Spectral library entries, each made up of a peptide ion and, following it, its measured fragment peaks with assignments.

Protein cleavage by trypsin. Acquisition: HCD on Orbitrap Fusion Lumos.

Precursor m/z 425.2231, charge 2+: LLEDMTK
{93.690, 3%},
{98.933, 3%},
{99.841, 3%},
{110.071, 29%},
{129.102, 18%} "y1-H2O",
{147.112, 18%} "y1",
{155.070, 13%},
{175.118, 10%},
{199.179, 100%} "a2",
{227.174, 11%} "b2",
{230.148, 10%} "y2-H2O",
{245.076, 15%} "int. ED",
{248.159, 32%} "y2",
{253.092, 19%},
{289.247, 22%},
{358.159, 11%} "int. LED",
{365.218, 17%},
{379.199, 30%} "y3",
{459.151, 6%},
{466.565, 8%},
{494.226, 29%} "y4",
{506.419, 6%},
{587.298, 9%},
{605.256, 20%} "y5-H2O",
{623.267, 78%} "y5",
{728.861, 5%},
{736.350, 44%} "y6",
{851.588, 7%}
Match probability: 99%

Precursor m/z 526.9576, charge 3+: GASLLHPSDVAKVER
{136.075, 12%},
{143.117, 10%},
{171.076, 13%},
{175.118, 23%} "y1",
{178.211, 25%},
{198.086, 13%} "b3-H2O",
{203.066, 14%} "int. SD",
{216.097, 22%} "b3",
{223.154, 11%} "int. LH-CO",
{251.149, 35%} "int. LH",
{253.093, 9%},
{262.138, 10%},
{304.113, 10%},
{311.171, 21%} "b4-H2O",
{351.217, 27%} "y6²⁺",
{373.255, 24%},
{379.871, 25%},
{380.541, 11%},
{403.228, 16%} "y3",
{484.270, 26%} "y13³⁺",
{486.337, 23%},
{500.772, 100%} "y9²⁺",
{569.302, 64%} "y10²⁺",
{600.313, 12%},
{602.358, 22%} "y5",
{625.845, 25%} "y11²⁺",
{644.404, 25%},
{682.383, 23%} "y12²⁺",
{701.428, 18%} "y6",
{725.901, 50%} "y13²⁺",
{766.926, 11%},
{878.432, 15%} "b9",
{903.488, 19%} "y8",
{933.086, 10%},
{1000.535, 80%} "y9",
{1567.017, 11%}
Match probability: 99%